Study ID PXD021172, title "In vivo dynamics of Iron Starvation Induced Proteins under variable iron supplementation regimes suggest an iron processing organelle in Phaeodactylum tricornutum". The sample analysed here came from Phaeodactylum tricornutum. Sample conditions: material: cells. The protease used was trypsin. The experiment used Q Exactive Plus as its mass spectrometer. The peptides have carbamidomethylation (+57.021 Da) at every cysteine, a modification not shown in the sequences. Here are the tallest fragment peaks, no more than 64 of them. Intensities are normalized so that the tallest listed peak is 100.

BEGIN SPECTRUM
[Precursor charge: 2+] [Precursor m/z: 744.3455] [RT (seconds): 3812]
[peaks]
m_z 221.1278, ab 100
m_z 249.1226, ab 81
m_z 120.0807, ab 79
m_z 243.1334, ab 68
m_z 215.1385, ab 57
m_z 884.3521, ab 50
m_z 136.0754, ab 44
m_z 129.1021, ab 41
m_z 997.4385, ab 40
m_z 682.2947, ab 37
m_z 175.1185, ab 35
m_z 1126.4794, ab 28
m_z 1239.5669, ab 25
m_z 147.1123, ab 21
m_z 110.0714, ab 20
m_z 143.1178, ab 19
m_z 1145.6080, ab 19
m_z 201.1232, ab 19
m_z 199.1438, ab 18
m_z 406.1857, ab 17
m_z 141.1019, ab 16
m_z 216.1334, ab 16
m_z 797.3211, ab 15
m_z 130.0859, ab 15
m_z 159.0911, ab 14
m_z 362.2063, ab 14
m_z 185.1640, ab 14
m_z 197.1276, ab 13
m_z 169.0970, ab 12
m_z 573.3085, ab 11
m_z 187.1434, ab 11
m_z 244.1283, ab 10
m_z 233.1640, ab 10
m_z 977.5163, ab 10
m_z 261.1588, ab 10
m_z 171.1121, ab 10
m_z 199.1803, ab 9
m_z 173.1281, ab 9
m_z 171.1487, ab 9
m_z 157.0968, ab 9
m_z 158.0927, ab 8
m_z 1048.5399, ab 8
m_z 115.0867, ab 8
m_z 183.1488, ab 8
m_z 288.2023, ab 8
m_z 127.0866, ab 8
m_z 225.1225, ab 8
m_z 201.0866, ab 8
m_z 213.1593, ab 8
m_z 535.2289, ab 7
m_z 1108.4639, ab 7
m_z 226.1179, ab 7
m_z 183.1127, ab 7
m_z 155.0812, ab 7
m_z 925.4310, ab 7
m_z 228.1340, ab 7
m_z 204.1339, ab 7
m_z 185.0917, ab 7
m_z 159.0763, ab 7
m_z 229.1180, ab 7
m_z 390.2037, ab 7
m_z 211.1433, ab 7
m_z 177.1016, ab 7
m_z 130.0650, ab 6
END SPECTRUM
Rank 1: TFLELSDFEACR
Confidence in the match: 99%
Alternative assignments: -
PTMs: only the fixed ones
Molecular formula: C65H98N16O22S
Calculated mass: 1486.6762 Da
Cleavages seen: 9 of 11
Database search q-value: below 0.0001
Source protein: Translation initiation factor eIF2B subunit alpha (PTTT1_LOCUS46245, A0A8J9SHF2)
Location: 66-77
Species: Phaeodactylum tricornutum
Neutral mass: 1486.676 Da
Peak identities: imm F 120.08; y1-17 158.09; LS-28 internal 173.13; y1 175.12; LS-18 internal 183.11; EA internal 201.09; LS internal 201.12; LE-28 internal 215.14; a2 221.13; LE-18 internal 225.12; FL-28 internal 233.16; LE internal 243.13; b2 249.12; FL internal 261.16; b3 362.21; FLE internal 390.20; y3 406.19; y4 535.23; y5 682.29; y6 797.32; y7 884.35; y8 997.44; y9-18 1108.46; y9 1126.48; y10 1239.57